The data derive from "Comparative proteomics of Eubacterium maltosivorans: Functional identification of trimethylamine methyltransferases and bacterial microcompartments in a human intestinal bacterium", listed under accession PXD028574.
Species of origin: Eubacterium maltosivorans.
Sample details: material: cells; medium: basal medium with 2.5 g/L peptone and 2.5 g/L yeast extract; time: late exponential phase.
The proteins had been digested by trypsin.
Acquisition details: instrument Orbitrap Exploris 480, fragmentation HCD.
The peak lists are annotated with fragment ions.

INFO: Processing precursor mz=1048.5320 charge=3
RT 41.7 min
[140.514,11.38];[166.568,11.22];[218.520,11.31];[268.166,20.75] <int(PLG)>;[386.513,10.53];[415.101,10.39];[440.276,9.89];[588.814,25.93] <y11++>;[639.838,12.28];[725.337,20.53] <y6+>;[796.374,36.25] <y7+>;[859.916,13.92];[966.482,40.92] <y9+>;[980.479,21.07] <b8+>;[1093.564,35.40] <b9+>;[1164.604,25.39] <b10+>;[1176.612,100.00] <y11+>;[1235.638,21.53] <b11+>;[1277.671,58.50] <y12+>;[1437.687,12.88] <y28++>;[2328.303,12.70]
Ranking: {"IRFGYEDVIAAGGSESTITPLGIAGFQSMR": 0.90}
Chemical formula: C139H219N37O44S | Precursor mass error: -0.5 ppm | Explained intensity: 80% | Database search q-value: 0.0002